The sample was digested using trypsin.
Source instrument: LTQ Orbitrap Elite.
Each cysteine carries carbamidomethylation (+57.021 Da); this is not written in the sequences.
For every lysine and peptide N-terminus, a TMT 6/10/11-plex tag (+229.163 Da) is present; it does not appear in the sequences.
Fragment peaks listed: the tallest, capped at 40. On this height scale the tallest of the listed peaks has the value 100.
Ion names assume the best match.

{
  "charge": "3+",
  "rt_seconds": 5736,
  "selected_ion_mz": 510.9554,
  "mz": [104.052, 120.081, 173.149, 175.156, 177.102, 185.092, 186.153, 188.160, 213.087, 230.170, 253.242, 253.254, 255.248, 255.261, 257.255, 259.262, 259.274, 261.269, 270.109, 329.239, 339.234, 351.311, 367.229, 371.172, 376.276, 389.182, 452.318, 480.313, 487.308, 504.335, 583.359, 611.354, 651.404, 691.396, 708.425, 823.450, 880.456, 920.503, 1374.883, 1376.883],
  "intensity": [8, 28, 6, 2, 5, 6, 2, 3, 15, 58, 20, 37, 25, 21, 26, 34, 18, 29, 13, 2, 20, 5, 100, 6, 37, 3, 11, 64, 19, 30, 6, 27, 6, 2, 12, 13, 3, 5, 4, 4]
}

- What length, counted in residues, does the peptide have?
  It has 9 residues.

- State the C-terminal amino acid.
  K, that is, lysine.

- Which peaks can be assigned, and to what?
  y1 +K 376.28
y2 +Q 504.34
y3 +F 651.40
y4 +G 708.43
y5 +D 823.45
y6 +P 920.50
b1 +H 367.23
b2 +L 480.31
b3 +M 611.35
b6 +PDG 880.46
y2-17 487.31
y4-17 691.40
a1 339.23
a2 452.32
a3 583.36
int. PD-28 185.09
int. PD 213.09
int. PDG 270.11
M immonium 104.05
F immonium 120.08
cleaved tag 230.17

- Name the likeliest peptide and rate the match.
  HLMPDGFQK (almost certain, 99%)

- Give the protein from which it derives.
  60S ribosomal protein L32 (MGAL_10B075356, A0A8B6HBC0), residues 67 to 75.

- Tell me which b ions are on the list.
  b1, b2, b3 and b6.